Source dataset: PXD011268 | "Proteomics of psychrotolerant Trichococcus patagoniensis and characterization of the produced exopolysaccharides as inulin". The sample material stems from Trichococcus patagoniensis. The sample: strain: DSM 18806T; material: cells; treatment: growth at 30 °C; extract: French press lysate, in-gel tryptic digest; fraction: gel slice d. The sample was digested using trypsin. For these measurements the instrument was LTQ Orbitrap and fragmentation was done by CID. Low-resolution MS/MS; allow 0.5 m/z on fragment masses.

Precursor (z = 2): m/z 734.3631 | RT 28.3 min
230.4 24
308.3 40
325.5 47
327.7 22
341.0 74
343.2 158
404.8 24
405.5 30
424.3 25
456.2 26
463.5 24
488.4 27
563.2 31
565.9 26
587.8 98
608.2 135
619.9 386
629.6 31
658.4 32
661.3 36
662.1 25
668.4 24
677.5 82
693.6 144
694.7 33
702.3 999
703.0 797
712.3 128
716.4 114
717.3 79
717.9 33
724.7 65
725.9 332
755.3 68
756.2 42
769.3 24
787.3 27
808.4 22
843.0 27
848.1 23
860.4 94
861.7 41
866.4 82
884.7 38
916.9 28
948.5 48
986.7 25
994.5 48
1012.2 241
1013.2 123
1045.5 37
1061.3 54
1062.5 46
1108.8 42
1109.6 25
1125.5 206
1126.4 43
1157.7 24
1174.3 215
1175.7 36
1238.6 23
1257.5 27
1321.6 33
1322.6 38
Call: NDLIEQFGKEM[Oxidation]K - 99%
PTMs: oxidation on M11 | Formula: C63H102N16O22S | Calculated monoisotopic mass: 1466.7075 Da | Precursor mass error: +2.8 ppm | Matched intensity: 36% | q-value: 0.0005 | Source protein: Aldehyde-alcohol dehydrogenase (C8U37_1337, A0A2T5I843) | Measured neutral mass: 1466.712 Da | Order not shown by the fragments: E5-Q6, G8-K9
Peaks accounted for: 343.2: b3 | 456.2: b4 | 563.2: y9^2 | 587.8: b10^2 | 608.2: y5 | 619.9: y10^2 | 677.5: y11^2 | 755.3: y6 | 756.2: y6 isotope | 860.4: b7 | 866.4: y7-NH3 | 994.5: y8-H2O | 1012.2: y8 | 1013.2: y8 isotope | 1045.5: b9 | 1125.5: y9 | 1126.4: y9 isotope | 1174.3: b10 | 1238.6: y10 | 1321.6: b11